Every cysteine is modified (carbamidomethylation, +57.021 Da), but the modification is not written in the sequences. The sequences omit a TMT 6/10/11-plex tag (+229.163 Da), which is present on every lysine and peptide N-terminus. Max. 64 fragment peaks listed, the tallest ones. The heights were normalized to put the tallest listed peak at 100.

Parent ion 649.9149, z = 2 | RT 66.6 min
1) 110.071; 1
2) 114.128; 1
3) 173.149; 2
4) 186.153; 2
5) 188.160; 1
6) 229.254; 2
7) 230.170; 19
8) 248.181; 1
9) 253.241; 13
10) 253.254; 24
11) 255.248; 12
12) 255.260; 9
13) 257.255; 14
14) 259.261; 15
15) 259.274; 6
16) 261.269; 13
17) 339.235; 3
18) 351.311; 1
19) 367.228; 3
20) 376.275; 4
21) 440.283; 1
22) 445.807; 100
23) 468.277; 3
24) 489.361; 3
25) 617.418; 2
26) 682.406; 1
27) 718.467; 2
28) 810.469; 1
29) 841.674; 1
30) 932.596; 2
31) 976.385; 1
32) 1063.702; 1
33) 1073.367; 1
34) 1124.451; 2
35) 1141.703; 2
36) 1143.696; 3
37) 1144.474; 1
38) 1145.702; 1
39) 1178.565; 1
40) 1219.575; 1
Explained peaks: 376.28: y1 +K, 489.36: y2 +I, 617.42: y3 +Q, 718.47: y4 +T, 932.60: y6 +TL, 367.23: b1 +H, 468.28: b2 +T, 682.41: b4 +LT, 810.47: b5 +Q, 339.24: a1, 440.28: a2, 110.07: immonium H, 230.17: whole tag
Candidate: HTLTQIK
How sure: 90%
Mods: only the fixed ones; Theoretical neutral mass: 1297.8124 Da; Error: +2.2 ppm; Intensity explained: 16%; Bonds covered: 6 of 6; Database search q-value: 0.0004; Organism: Mytilus galloprovincialis; Observed mass: 1297.815 Da

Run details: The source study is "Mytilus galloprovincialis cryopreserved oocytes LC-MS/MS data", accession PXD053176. The sample comes from Mytilus galloprovincialis. Sample details: material: oocytes; multiplexed conditions: seawater control, DMSO 1.5 M, ethylene glycol 1.5 M, each cryoprotectant with flash freezing or monitored slow freezing; fraction: 6. enzyme=trypsin. Acquisition was done on LTQ Orbitrap Elite.